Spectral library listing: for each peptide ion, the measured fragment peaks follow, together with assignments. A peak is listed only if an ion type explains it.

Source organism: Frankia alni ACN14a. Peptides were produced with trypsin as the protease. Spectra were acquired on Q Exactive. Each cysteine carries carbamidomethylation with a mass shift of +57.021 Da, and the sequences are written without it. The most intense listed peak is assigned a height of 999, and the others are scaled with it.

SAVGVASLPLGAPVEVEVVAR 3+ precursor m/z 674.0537
159.076 196 b2
175.119 326 y1
226.119 435 int. GAP
242.150 140 int. LGA
246.157 140 y2
258.144 222 b3
268.166 193 int. PLG
297.157 175 b4-H2O
315.169 175 b4
326.172 166 int. PVE
339.205 159 int. PLGA
345.224 221 y3
444.294 159 y4
499.292 222 y9 2+
554.284 134 int. PVEVE
573.338 283 y5
668.385 116 y13 2+
672.407 289 y6
801.447 605 y7
900.519 238 y8
997.569 999 y9
1125.630 350 y11
1335.770 226 y13
Confidence: firm, 99%

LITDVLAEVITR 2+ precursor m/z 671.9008
157.134 46 int. LA-CO
175.119 134 y1
185.128 133 int. LA
185.165 24 int. VL-CO
187.144 21 int. IT-CO
199.180 999 a2
213.160 44 int. VL
215.139 52 int. IT
217.082 107 int. TD
227.175 426 b2
259.141 29 y2-NH3
276.167 70 y2
284.197 22 int. VLA
298.140 19 int. TDV-H2O
300.155 27 int. AEV
312.155 30 int. ITD-H2O
316.150 217 int. TDV
328.223 53 b3
330.166 54 int. ITD
389.250 68 y3
413.238 27 int. VLAE
425.239 42 b4-H2O
429.235 152 int. ITDV
443.250 117 b4
488.319 163 y4
514.326 50 a5
524.310 37 b5-H2O
542.320 65 b5
617.362 197 y5
688.399 596 y6
801.484 729 y7
900.552 236 y8
1015.578 249 y9
1098.614 20 y10-H2O
1099.603 22 y10-NH3
1116.626 892 y10
1229.713 25 y11
Confidence: firm, 99%

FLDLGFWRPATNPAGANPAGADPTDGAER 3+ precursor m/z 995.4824
212.103 42 int. NP
226.119 85 int. PAG
233.165 125 a2
261.160 71 b2
297.155 62 int. PAGA
373.175 41 y7 2+
376.186 203 b3
384.186 35 int. PATN
411.197 86 int. PAGAN
412.181 131 int. PAGAD
432.220 387 y4
578.765 255 y12 2+
727.343 41 y7-H2O
745.348 999 y7
783.861 51 y17 2+
822.419 55 b15 2+
860.375 150 y8
931.416 93 y9
988.433 378 y10
1035.543 144 b8
1053.504 35 y22 2+
1059.470 160 y11
1138.518 41 y12-H2O
1146.549 38 y23 2+
1156.524 745 y12
1203.634 35 b10
1248.593 61 y25 2+
1270.568 118 y13
1304.685 46 b11
1362.650 41 y27 2+
1398.625 96 y15
1418.723 293 b12
1586.812 59 b14
1643.842 37 b15
1686.874 42 a16
1714.876 81 b16
1800.930 36 a17
1828.926 152 b17
Confidence: firm, 99%

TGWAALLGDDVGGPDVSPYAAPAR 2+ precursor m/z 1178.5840
175.119 121 y1
244.109 40 int. GW
256.166 60 int. AAL
315.145 61 int. GWA
326.184 44 y3-NH3
343.209 455 y3
345.155 135 b3
386.182 61 int. GWAA
397.223 77 y4-NH3
398.180 47 b4-H2O
414.245 269 y4
416.192 162 b4
459.236 146 a5
469.218 176 b5-H2O
485.283 93 y5
487.230 315 b5
572.320 181 a6
582.304 239 b6-H2O
600.314 351 b6
685.407 68 a7
695.391 104 b7-H2O
713.400 150 b7
745.399 406 y7
752.414 38 b8-H2O
832.432 458 y8
931.500 377 y9
1000.480 51 b10
1099.542 44 b11
1143.581 287 y11
1200.602 324 y12
1257.623 899 y13
1356.691 339 y14
1471.719 248 y15
1586.749 201 y16
1625.763 35 y17-H2O
1643.767 999 y17
1756.857 475 y18
1869.951 165 y19
1940.981 77 y20
Confidence: firm, 99%

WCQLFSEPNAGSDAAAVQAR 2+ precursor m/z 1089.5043
159.092 96 Imm-W
175.119 46 y1
214.155 16 int. QL-CO
242.149 34 int. QL
246.156 42 y2
289.096 96 int. CQ
319.122 32 a2
347.117 169 b2
374.216 83 y3
389.217 31 int. QLF
402.180 102 int. CQL
458.150 40 b3-NH3
473.287 50 y4
475.176 174 b3
544.323 52 y5
549.250 39 int. CQLF
560.267 25 a4
571.230 31 b4-NH3
588.261 81 b4
614.305 23 y13 2+
615.358 31 y6
686.394 182 y7
707.329 20 a5
718.303 22 b5-NH3
735.333 30 b5
801.424 38 y8
804.344 19 b6-H2O
888.461 33 y9
933.400 22 b7-H2O
945.474 135 y10
951.406 22 b7
1016.511 63 y11
1130.557 31 y12
1209.611 22 y13-H2O
1210.590 45 y13-NH3
1227.608 999 y13
1356.651 136 y14
1425.675 24 y15-H2O
1443.683 351 y15
1573.726 23 y16-NH3
1590.752 258 y16
1703.834 98 y17
1831.908 28 y18
Confidence: firm, 99%